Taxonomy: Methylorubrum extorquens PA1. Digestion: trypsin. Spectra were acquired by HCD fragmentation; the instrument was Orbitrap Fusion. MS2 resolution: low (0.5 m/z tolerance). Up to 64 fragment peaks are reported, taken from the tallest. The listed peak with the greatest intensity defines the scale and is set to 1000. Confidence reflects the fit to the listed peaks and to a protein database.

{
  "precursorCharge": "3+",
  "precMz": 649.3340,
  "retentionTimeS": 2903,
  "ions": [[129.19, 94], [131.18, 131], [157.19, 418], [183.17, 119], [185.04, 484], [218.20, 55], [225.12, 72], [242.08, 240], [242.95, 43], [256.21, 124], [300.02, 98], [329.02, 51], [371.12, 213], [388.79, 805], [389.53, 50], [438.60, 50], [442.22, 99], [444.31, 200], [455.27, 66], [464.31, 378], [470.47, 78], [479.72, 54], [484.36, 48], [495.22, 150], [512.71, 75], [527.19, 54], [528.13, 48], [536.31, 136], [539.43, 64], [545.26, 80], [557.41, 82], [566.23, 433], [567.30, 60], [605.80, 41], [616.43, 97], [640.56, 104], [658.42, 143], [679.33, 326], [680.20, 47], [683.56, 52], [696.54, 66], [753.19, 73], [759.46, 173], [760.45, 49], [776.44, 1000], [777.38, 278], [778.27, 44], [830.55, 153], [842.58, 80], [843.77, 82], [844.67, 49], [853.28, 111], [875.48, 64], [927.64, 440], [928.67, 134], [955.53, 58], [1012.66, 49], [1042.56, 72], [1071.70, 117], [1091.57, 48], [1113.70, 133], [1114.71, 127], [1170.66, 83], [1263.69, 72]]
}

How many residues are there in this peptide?
17 residues in total.

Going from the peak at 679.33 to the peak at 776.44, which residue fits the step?
Difference 97.11, in line with proline (P) (residue mass 97.05).

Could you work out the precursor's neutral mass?
It is 1944.980 Da, since (m/z − 1.00728) × 3 gives that value.

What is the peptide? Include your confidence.
IQEALKTATDVPLAC[Carbamidomethyl]C[Carbamidomethyl]R
Posterior probability: 0.99

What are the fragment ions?
mz,ion
776.44,y6
388.79,y6^2
566.23,y4
157.19,y1-18
679.33,y5
777.38,y6 M+1
242.08,b2
371.12,b3
759.46,y6-17
495.22,y3
536.31,b10^2
1071.70,b10
853.28,y15^2
442.22,b4
1170.66,b11
753.19,y13^2
225.12,b2-17
1263.69,y11
696.54,y12^2
875.48,y7
567.30,y4 M+1
683.56,b6
760.45,y6-17 M+1
1091.57,y9
680.20,y5 M+1

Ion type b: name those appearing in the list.
b2, b3, b4, b6, b10 and b11.

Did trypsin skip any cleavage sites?
Cleavage did not occur after K6; the total is 1.

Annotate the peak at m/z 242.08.
Assignment for m/z 242.08: b2, i.e. the first 2 residues (IQ), charge 1+.